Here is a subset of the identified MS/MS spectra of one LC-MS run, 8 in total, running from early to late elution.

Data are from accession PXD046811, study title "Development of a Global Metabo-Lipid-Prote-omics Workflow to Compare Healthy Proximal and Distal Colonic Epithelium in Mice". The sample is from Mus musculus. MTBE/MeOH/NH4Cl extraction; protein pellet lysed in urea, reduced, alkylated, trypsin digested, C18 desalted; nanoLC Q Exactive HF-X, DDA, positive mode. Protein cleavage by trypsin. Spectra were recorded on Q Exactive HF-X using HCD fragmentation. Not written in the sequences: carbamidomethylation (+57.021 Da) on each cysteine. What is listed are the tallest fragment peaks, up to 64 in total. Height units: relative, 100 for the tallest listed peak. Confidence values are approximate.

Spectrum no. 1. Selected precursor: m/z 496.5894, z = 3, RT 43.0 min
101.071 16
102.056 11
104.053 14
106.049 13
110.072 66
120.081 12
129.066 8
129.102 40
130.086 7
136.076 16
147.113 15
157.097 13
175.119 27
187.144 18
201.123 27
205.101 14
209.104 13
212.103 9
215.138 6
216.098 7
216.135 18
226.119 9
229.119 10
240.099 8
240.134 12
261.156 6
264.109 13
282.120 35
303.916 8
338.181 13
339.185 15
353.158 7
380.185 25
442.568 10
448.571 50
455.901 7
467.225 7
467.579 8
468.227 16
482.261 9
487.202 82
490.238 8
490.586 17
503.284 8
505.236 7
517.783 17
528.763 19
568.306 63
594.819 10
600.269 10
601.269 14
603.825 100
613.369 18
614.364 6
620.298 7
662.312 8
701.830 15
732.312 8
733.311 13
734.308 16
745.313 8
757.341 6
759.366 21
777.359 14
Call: SGHATAMGTFVRPR
Assignment confidence: good, 90%
Bond coverage: 7 of 13; Species: Mus musculus
Assigned peaks: [(104.053, "immonium M"), (110.072, "immonium H"), (120.081, "immonium F"), (175.119, "y1"), (264.109, "b3-H2O"), (282.120, "b3"), (353.158, "b4"), (448.571, "y12+++"), (467.579, "y13+++"), (482.261, "y8++"), (490.586, "precursor-H2O+++"), (517.783, "y9++"), (568.306, "y10++"), (594.819, "y11-H2O++"), (603.825, "y11++")]

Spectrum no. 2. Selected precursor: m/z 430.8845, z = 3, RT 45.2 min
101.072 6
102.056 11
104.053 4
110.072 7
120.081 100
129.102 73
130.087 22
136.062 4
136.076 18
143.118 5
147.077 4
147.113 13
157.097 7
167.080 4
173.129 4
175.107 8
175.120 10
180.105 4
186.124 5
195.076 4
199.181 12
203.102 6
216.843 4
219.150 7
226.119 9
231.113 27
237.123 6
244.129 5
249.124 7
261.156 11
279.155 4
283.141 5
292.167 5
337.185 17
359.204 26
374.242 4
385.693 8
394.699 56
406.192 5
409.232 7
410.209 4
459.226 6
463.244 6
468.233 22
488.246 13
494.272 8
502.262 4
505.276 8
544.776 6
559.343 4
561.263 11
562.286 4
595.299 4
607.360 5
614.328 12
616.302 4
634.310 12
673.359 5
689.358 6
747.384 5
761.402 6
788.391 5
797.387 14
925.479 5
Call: TTYKYEMINK
Assignment confidence: firm, 99%
Bond coverage: 8 of 9; Species: Mus musculus
Assigned peaks: [(102.056, "immonium E"), (104.053, "immonium M"), (129.102, "y1-H2O"), (130.087, "y1-NH3"), (136.076, "immonium Y"), (147.113, "y1"), (175.107, "a2"), (203.102, "b2"), (244.129, "y2-NH3"), (261.156, "y2"), (374.242, "y3"), (463.244, "y7++"), (505.276, "y4"), (544.776, "y8++"), (595.299, "y9++"), (797.387, "y6"), (925.479, "y7")]

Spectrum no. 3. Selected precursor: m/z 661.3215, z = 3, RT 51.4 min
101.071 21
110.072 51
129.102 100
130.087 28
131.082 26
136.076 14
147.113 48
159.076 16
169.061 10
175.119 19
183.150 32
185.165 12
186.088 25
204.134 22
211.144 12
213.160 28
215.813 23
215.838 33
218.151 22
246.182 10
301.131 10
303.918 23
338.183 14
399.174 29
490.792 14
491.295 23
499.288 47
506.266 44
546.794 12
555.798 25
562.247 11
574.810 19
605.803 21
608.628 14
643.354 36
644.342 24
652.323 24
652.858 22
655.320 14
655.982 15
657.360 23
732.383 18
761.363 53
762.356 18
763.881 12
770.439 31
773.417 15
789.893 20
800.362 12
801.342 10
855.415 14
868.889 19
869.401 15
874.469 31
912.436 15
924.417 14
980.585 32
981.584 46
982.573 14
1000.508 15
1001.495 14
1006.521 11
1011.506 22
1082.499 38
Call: SANMDHWQQRFPTHVK
Assignment confidence: good, 90%
Bond coverage: 7 of 15; Species: Mus musculus
Assigned peaks: [(101.071, "immonium Q"), (110.072, "immonium H"), (129.102, "y1-H2O"), (130.087, "y1-NH3"), (131.082, "a2"), (147.113, "y1"), (159.076, "b2"), (246.182, "y2"), (608.628, "y14+++"), (655.320, "precursor-H2O+++"), (732.383, "y11++"), (789.893, "y12++"), (800.362, "b13++"), (855.415, "y13++"), (868.889, "b14++"), (912.436, "y14++")]

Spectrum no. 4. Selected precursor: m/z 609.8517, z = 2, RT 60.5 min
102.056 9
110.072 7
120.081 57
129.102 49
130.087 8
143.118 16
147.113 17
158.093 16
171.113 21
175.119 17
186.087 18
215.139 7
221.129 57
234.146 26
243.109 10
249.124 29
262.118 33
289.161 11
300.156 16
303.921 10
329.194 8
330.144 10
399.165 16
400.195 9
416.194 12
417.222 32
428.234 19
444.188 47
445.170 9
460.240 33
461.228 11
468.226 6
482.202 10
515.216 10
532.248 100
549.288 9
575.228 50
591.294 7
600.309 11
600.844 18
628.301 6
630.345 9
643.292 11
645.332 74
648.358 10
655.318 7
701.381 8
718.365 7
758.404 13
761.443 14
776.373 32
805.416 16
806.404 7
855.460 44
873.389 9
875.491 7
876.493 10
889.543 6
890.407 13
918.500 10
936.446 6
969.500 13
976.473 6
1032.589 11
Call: ESIKLVSIDSK
Assignment confidence: good, 90%
Bond coverage: 6 of 10
Assigned peaks: [(102.056, "a1"), (129.102, "y1-H2O"), (130.087, "y1-NH3"), (147.113, "y1"), (234.146, "y2"), (549.288, "y5"), (600.844, "precursor-H2O++"), (630.345, "y6-H2O"), (648.358, "y6"), (761.443, "y7"), (889.543, "y8")]

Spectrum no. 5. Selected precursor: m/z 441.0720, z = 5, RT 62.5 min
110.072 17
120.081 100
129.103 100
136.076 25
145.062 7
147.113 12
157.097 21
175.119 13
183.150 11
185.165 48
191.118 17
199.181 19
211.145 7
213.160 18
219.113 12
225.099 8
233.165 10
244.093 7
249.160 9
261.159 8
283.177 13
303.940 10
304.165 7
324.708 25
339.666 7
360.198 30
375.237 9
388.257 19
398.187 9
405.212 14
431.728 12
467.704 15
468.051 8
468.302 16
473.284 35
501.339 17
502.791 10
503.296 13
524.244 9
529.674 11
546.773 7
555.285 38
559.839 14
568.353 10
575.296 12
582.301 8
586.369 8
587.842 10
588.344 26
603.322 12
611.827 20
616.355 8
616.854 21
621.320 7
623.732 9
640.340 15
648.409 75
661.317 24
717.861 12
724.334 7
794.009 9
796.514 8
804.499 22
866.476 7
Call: FANPGKPILKPNKPLILANR
Assignment confidence: good, 90%
Bond coverage: 8 of 19
Assigned peaks: [(120.081, "immonium F"), (175.119, "y1"), (191.118, "a2"), (219.113, "b2"), (283.177, "internal PGK"), (360.198, "y3"), (473.284, "y4"), (529.674, "y14+++"), (559.839, "y10-NH3++"), (568.353, "y10++"), (586.369, "y5"), (623.732, "y17+++"), (794.009, "y14++")]

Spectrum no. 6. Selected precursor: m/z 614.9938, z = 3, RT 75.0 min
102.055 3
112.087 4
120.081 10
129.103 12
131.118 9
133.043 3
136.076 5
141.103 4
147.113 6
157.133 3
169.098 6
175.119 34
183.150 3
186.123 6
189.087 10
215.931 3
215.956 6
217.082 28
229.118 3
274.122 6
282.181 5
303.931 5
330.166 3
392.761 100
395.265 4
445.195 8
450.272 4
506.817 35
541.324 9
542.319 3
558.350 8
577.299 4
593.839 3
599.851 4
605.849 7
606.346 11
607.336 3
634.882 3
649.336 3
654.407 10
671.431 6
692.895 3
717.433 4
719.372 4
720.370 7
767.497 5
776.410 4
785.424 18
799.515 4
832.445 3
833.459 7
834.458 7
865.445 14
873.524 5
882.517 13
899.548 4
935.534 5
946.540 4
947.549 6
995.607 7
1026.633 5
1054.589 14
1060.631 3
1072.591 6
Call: ICGEDLEGAVKLPASGVK
Assignment confidence: good, 90%
Bond coverage: 6 of 17; Species: Mus musculus
Assigned peaks: [(102.055, "immonium E"), (129.103, "y1-H2O"), (133.043, "immonium C(cam)"), (147.113, "y1"), (274.122, "b2"), (577.299, "y17+++"), (634.882, "y13++"), (776.410, "y16-H2O++"), (785.424, "y16++"), (799.515, "y8"), (865.445, "y17++"), (1026.633, "y11")]
Probable second peptide in the scan: SEIDLLNIRR (2+, m/z 614.86): y1 175.119, b2 217.082, b3 330.166, b4 445.195, y4 558.350, y5 671.431, y7 899.548, b9 1054.589

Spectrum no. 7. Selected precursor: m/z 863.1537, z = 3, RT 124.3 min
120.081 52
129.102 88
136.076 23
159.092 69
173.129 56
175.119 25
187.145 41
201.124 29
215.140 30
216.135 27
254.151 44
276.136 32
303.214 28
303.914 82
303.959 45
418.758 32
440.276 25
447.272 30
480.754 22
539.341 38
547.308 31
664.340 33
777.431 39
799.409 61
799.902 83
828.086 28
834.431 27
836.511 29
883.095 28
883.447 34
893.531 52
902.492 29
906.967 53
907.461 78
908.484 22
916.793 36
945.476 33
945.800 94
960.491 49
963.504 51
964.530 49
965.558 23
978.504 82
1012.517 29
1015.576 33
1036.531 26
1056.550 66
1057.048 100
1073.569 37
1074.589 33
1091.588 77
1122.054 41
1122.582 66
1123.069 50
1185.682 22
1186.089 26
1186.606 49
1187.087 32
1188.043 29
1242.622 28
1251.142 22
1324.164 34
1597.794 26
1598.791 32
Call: KQFINSVSIGTINGLLDELLEKR
Assignment confidence: good, 90%
Bond coverage: 6 of 22; Species: Mus musculus
Assigned peaks: [(120.081, "immonium F"), (175.119, "y1"), (303.214, "y2"), (777.431, "y14-NH3++"), (902.492, "y7"), (1015.576, "y8"), (1074.589, "b10"), (1185.682, "y10")]
Probable second peptide in the scan: KYSVWIGGSILASLSTFQQMWISKPEYDEAGPSIVHRK (5+, m/z 862.65): y3 440.276, y4 539.341, b5 664.340, y7 836.511, y8 893.531, b9 978.504, b10 1091.588, y14 1597.794

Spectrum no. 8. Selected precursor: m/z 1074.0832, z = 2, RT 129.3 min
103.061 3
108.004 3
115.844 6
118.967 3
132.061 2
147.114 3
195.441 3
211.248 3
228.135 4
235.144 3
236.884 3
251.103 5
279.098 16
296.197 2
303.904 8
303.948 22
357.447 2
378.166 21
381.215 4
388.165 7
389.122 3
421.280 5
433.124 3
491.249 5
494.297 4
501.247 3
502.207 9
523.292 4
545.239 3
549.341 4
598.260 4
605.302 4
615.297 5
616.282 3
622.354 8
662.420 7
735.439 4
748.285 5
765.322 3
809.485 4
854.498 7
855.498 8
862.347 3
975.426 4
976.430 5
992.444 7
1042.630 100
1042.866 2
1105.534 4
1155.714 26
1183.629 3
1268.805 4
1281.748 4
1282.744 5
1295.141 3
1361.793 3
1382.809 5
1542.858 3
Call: DYVLNCNILPPLLQLFSK
Assignment confidence: firm, 99%
Bond coverage: 13 of 17; Species: Mus musculus
Assigned peaks: [(147.114, "y1"), (228.135, "internal LN"), (251.103, "a2"), (279.098, "b2"), (378.166, "b3"), (381.215, "y3"), (388.165, "internal LNC"), (389.122, "internal NCN"), (421.280, "internal ILPP"), (491.249, "b4"), (494.297, "y4"), (501.247, "internal CNIL"), (502.207, "internal LNCN"), (549.341, "internal PPLLQ"), (622.354, "y5"), (662.420, "internal PPLLQL"), (735.439, "y6"), (765.322, "b6"), (862.347, "b7-NH3"), (975.426, "b8-NH3"), (976.430, "b8-NH3 isotope"), (992.444, "b8"), (1042.630, "y9"), (1105.534, "b9"), (1155.714, "y10"), (1268.805, "y11"), (1542.858, "y13")]